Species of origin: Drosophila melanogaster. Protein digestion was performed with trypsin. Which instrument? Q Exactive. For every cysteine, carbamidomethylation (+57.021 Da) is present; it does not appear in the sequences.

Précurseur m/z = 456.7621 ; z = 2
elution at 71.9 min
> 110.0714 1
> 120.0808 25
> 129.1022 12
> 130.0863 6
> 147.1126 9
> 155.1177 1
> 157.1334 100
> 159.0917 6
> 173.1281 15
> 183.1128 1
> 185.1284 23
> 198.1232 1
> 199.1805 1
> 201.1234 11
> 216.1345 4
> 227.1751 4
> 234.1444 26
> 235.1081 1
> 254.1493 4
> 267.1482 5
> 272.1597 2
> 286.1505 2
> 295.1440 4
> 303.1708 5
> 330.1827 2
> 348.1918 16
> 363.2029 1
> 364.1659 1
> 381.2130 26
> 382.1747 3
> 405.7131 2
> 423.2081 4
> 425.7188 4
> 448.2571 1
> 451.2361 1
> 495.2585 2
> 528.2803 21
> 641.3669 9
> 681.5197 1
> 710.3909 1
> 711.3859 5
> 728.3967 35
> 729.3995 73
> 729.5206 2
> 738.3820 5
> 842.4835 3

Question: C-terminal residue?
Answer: K = lysine.

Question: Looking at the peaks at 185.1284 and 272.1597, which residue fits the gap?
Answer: Measured gap 87.0313 versus residue mass 87.0320: a match to serine (S).

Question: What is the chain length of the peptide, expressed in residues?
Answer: It contains 8 residues.

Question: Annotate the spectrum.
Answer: y1+ (147.1126), y2+ (234.1444), y3+ (381.2130), y4+ (528.2803), y5+ (641.3669), y6+ (728.3967), b2+ (185.1284), b3+ (272.1597), y1-H2O+ (129.1022), y1-NH3+ (130.0863), y2-H2O+ (216.1345), y3-H2O+ (363.2029), y6-H2O+ (710.3909), b3-H2O+ (254.1493), a2+ (157.1334), LS-CO internal (173.1281), LS-H2O internal (183.1128), LS internal (201.1234), FS internal (235.1081), FF-CO internal (267.1482), FF internal (295.1440), SLF-H2O internal (330.1827), SLF internal (348.1918), FFS-H2O internal (364.1659), FFS internal (382.1747), SLFF internal (495.2585), imm(F) (120.0808)

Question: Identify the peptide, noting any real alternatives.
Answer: ALSLFFSK
Chance of being right: 0.99
Not ruled out: none

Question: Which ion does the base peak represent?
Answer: Ion: a2+. m/z: 157.1334. Corresponds to the first 2 residues (AL), charge 1+, minus CO.